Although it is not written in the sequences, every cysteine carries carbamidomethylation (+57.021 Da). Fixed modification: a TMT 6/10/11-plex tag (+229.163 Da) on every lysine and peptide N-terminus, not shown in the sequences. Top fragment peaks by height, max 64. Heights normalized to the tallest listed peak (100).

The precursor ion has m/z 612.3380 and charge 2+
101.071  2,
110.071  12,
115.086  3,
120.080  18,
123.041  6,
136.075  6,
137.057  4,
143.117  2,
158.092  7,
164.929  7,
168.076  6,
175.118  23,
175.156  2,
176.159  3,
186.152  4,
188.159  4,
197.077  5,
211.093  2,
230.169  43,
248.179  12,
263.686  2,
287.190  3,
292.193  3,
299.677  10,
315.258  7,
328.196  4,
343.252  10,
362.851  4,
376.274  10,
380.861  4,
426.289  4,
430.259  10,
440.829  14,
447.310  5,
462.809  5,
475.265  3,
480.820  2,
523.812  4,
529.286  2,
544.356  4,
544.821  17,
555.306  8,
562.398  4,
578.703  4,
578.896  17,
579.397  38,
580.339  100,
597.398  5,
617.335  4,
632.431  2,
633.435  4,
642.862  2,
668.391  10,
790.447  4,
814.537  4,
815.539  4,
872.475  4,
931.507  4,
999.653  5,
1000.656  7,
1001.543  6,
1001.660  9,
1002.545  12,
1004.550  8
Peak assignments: 175.118 y1 +R; 790.447 y7; 287.190 b1 +G; 158.092 y1-NH3; 328.196 y3-NH3; 475.265 y4-NH3; 555.306 b4-CH4SO; 668.391 b5-CH4SO; 580.339 p-CH4SO++; 120.080 immonium F; 230.169 intact tag
Best match: GM(ox)NALFGLR (confidence 0.90)
Modified residues: oxidation on M2 | Formula: C51[13C]4H91N14[15N]O14S | Precursor error: -6.6 ppm | Bond coverage: 3 of 8 | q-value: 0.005 | Protein match: C2 domain-containing protein 5 (C2cd5, Q7TPS5) | Protein positions: 557-565 | Taxon: Mus musculus | Observed mass: 1222.661 Da

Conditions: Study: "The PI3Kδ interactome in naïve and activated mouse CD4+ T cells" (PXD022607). Sample source (organism): Mus musculus. Sample details: material: CD4+ T cell blasts; extract: streptavidin affinity purification; mixed: p110δ-AviTag vs control pull-down, unstimulated vs TCR-stimulated. Enzyme used for proteolysis: trypsin. The measurements used Q Exactive Plus as the mass spectrometer and HCD for fragmentation.